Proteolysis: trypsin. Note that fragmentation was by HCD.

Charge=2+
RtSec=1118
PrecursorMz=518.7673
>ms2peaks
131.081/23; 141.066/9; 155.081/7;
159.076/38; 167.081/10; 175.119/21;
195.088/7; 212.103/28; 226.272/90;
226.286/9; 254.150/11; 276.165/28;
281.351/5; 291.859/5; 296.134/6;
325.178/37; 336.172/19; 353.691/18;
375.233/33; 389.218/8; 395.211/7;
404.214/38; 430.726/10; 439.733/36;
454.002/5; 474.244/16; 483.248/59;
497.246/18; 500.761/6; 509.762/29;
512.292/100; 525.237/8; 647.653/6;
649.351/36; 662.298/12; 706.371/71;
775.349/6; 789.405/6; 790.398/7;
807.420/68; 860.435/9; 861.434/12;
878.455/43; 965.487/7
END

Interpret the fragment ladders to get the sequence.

In neutral form, the 2+ precursor at m/z 518.7673 has a mass of 1035.520 Da.

From a start of water plus a proton (19.018), the y ions read from the C-terminal end:
y1 175.119: +156.101 = R
y2 276.165: +101.046 = T
y3 375.233: +99.068 = V
y4 512.292: +137.059 = H
y5 649.351: +137.059 = H
y6 706.371: +57.020 = G
y7 807.420: +101.049 = T
y8 878.455: +71.035 = A
y9 965.487: +87.032 = S
The last y ion falls 71.04 short of MH+, which corresponds to A

b series, N-terminal residue first, counted from a proton (1.007):
b2 159.076: +158.069 = a gap that may be A + S, or G + T (this step gives no order)
b 525.237: +366.161 = a gap of unknown composition
b 662.298: +137.061 = H
The whole peptide (MH+ - H2O) lies 356.22 above the last b ion, matching a gap of unknown composition

Result: ASATGHHVTR, 1035.521 Da (calculated).

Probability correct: 0.99
Ion assignments:
- 131.081: a2
- 141.066: b2-H2O
- 159.076: b2
- 175.119: y1
- 195.088: internal-GH
- 212.103: b3-H2O
- 276.165: y2
- 296.134: internal-TGH
- 325.178: y5++
- 353.691: y6++
- 375.233: y3
- 395.211: y7-H2O++
- 404.214: y7++
- 430.726: y8-H2O++
- 439.733: y8++
- 474.244: y9-H2O++
- 483.248: y9++
- 497.246: a6
- 509.762: precursor-H2O++
- 512.292: y4
- 525.237: b6
- 649.351: y5
- 662.298: b7
- 706.371: y6
- 789.405: y7-H2O
- 790.398: y7-NH3
- 807.420: y7
- 861.434: y8-NH3
- 878.455: y8
- 965.487: y9